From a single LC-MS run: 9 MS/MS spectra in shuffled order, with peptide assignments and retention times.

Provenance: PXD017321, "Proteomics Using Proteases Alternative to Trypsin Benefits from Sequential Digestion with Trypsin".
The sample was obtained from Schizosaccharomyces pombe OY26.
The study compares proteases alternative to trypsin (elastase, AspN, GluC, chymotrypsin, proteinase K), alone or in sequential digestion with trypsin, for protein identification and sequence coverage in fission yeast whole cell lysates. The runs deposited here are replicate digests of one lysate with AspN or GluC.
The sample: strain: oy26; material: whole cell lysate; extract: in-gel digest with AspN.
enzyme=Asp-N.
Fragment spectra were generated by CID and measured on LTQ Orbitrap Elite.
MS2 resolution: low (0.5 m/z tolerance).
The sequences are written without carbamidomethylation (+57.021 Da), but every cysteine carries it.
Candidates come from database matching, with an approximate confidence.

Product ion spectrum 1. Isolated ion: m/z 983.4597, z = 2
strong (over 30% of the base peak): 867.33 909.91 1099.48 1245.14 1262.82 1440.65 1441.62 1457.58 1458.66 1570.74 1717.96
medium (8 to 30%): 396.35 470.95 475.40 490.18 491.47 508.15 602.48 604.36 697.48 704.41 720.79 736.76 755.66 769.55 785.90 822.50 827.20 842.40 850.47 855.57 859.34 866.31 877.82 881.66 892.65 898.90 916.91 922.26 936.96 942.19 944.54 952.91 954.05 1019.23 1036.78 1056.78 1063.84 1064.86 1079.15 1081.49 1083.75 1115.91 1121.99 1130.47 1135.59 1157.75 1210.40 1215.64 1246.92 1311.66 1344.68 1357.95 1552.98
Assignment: DTSGFPVYNSFEILFTE (0.99)
Peak assignments:
m/z 1099.48: y9
m/z 1262.82: y10
m/z 1458.66: y12
m/z 508.15: b5
m/z 704.41: b7
m/z 867.33: b8
m/z 1215.64: b11
m/z 1457.58: b13
m/z 1570.74: b14
m/z 1717.96: b15
m/z 604.36: y5-H2O
m/z 1081.49: y9-H2O
m/z 490.18: b5-H2O
m/z 1344.68: b12 or y11-NH3
m/z 1440.65: b13-NH3 or y12-H2O
Retention time: 134.7 min

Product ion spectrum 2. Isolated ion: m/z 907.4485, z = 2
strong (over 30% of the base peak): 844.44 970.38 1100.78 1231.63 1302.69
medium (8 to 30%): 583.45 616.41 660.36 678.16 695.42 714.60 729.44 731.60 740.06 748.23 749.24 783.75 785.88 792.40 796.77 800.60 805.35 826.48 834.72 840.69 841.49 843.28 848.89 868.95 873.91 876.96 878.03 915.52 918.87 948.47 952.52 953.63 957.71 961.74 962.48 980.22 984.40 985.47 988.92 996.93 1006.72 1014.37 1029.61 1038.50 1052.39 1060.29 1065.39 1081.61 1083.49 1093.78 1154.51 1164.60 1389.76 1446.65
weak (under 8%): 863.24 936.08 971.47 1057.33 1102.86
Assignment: DQRLFAIANAMASGYSV (0.99)
Peak assignments:
m/z 970.38: y10
m/z 1083.49: y11
m/z 1154.51: y12
m/z 785.88: y15^2
m/z 660.36: b5
m/z 844.44: b7
m/z 915.52: b8
m/z 1029.61: b9
m/z 1100.78: b10
m/z 1231.63: b11
m/z 1302.69: b12
m/z 1389.76: b13
m/z 1446.65: b14
m/z 826.48: b7-H2O
m/z 971.47: y10 M+1
Retention time: 119.5 min

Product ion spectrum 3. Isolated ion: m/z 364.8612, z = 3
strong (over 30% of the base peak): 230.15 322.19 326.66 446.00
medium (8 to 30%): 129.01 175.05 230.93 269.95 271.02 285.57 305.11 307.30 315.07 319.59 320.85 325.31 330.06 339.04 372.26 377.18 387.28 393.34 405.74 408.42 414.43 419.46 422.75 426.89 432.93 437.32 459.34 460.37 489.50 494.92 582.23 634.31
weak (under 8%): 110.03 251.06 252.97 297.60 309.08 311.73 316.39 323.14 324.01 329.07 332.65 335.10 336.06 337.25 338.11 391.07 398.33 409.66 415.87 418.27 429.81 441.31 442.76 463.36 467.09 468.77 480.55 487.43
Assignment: DSFRKHFR (0.99)
Peak assignments:
m/z 322.19: y2
m/z 459.34: y3
m/z 230.15: y3^2
m/z 372.26: y5^2
m/z 446.00: y6^2
m/z 489.50: y7^2
m/z 326.66: y7^3
m/z 634.31: b5
m/z 175.05: y1 or a2
m/z 110.03: imm(H)
m/z 460.37: y3 M+1
Retention time: 32.7 min

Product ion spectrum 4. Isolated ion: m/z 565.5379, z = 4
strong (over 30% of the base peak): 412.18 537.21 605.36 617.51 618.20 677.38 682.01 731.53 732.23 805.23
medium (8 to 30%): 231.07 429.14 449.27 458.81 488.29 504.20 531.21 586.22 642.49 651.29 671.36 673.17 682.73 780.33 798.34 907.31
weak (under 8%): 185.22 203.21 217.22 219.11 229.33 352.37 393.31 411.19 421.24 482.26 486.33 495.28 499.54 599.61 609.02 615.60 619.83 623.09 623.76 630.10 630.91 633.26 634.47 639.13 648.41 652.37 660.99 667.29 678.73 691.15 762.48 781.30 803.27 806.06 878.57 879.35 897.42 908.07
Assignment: DDSEGFFVEPTVLLSKNPKH (0.99)
Peak assignments:
m/z 495.28: y4
m/z 617.51: y11^2
m/z 682.01: y12^2
m/z 731.53: y13^2
m/z 488.29: y13^3
m/z 805.23: y14^2
m/z 537.21: y14^3
m/z 878.57: y15^2
m/z 586.22: y15^3
m/z 907.31: y16^2
m/z 677.38: y18^3
m/z 231.07: b2
m/z 504.20: b5
m/z 651.29: b6
m/z 798.34: b7
m/z 897.42: b8
m/z 673.17: y12-H2O^2
m/z 429.14: b4-H2O
m/z 633.26: b6-H2O
m/z 780.33: b7-H2O
m/z 879.35: b8-H2O
m/z 412.18: y11^3 or y7^2
m/z 449.27: b8^2 or y12-H2O^3
m/z 605.36: y5-H2O or y16^3
m/z 652.37: b6 M+1
m/z 781.30: b7-H2O M+1
Retention time: 94.1 min

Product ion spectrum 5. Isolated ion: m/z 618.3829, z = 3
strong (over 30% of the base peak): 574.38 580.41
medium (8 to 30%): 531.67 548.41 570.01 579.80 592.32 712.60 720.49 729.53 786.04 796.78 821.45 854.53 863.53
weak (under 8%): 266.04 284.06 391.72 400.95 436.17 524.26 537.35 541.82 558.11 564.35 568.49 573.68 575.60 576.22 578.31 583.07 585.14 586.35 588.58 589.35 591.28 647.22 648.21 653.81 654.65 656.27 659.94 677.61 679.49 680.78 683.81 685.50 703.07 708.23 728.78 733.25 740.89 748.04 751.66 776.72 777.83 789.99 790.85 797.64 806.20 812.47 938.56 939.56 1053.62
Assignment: DPAISKKLAEIRQKKK (0.99)
Peak assignments:
m/z 685.50: y11^2
m/z 821.45: y14^2
m/z 580.41: y15^3
m/z 284.06: b3
m/z 1053.62: b10
m/z 789.99: b14^2
m/z 570.01: b15^3
m/z 548.41: y9-H2O^2
Retention time: 40.1 min

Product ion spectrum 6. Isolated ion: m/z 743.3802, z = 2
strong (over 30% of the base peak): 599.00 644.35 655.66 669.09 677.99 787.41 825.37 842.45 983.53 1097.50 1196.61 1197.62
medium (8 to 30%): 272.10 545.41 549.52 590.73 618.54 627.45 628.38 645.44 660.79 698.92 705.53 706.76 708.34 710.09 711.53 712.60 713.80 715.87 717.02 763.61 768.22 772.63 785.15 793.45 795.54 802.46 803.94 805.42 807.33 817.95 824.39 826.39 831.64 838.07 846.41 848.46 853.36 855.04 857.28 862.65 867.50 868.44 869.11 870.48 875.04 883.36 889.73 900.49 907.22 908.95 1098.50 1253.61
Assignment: DGVESRPELNVGTI (0.99)
Peak assignments:
m/z 842.45: y8
m/z 272.10: b3
m/z 644.35: b6
m/z 870.48: b8
m/z 983.53: b9
m/z 1097.50: b10
m/z 1196.61: b11
m/z 1253.61: b12
m/z 677.99: b13^2
m/z 853.36: b8-NH3
m/z 599.00: b11^2 or y11-H2O^2
m/z 645.44: b6 M+1
m/z 1098.50: b10 M+1
m/z 1197.62: b11 M+1
Retention time: 86.2 min

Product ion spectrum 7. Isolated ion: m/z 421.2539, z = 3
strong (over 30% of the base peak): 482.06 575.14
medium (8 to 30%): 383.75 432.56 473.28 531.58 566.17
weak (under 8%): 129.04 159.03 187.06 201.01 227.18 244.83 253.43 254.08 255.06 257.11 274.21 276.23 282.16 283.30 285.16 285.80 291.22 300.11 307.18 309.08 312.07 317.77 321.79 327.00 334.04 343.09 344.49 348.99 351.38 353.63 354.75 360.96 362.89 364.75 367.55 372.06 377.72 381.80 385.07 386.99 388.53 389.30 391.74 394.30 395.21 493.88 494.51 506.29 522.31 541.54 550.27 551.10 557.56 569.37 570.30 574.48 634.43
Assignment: (ac)-ASVVTKKSKKSG (0.99)
Peak assignments:
m/z 291.22: y3
m/z 506.29: y5
m/z 634.43: y6
m/z 381.80: y7^2
m/z 432.56: y8^2
m/z 482.06: y9^2
m/z 531.58: y10^2
m/z 575.14: y11^2
m/z 383.75: y11^3
m/z 201.01: b2
m/z 300.11: b3
m/z 473.28: y9-NH3^2 or y9-H2O^2
m/z 566.17: y11-H2O^2 or y11-NH3^2
Retention time: 29.1 min

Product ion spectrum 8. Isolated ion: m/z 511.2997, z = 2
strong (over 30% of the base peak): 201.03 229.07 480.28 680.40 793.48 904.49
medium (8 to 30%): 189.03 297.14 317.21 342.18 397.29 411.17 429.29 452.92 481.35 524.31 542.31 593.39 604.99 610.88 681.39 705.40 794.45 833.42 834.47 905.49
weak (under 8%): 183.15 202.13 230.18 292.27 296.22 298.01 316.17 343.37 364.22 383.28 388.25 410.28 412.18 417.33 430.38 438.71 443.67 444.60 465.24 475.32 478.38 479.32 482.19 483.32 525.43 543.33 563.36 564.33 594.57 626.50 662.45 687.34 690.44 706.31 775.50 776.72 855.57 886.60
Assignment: DLLSLYKAV (0.99)
Peak assignments:
m/z 189.03: y2
m/z 317.21: y3
m/z 480.28: y4
m/z 593.39: y5
m/z 297.14: y5^2
m/z 680.40: y6
m/z 793.48: y7
m/z 397.29: y7^2
m/z 229.07: b2
m/z 342.18: b3
m/z 429.29: b4
m/z 542.31: b5
m/z 705.40: b6
m/z 833.42: b7
m/z 904.49: b8
m/z 452.92: b8^2
m/z 775.50: y7-H2O
m/z 411.17: b4-H2O
m/z 524.31: b5-H2O
m/z 687.34: b6-H2O
m/z 886.60: b8-H2O
m/z 201.03: a2
m/z 412.18: b4-H2O M+1
m/z 430.38: b4 M+1
m/z 481.35: y4 M+1
m/z 525.43: b5-H2O M+1
m/z 543.33: b5 M+1
m/z 594.57: y5 M+1
m/z 681.39: y6 M+1
m/z 706.31: b6 M+1
m/z 794.45: y7 M+1
m/z 834.47: b7 M+1
m/z 905.49: b8 M+1
Retention time: 107.3 min

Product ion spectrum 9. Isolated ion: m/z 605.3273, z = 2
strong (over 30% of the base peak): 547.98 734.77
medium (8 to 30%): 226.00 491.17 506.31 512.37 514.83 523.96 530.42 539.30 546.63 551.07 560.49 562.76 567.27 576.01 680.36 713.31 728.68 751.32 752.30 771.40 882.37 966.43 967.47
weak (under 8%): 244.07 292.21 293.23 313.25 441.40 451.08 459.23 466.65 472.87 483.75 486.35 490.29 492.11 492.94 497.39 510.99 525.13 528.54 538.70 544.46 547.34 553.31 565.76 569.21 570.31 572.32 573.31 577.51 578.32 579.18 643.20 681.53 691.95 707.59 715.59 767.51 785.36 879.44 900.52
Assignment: DKSKALKEQY (0.99)
Peak assignments:
m/z 567.27: y4
m/z 680.36: y5
m/z 751.32: y6
m/z 879.44: y7
m/z 966.43: y8
m/z 483.75: y8^2
m/z 547.98: y9^2
m/z 244.07: b2
m/z 459.23: b4
m/z 771.40: b7
m/z 900.52: b8
m/z 514.83: b9^2
m/z 226.00: b2-H2O
m/z 752.30: y6 M+1
m/z 967.47: y8 M+1
Retention time: 32.3 min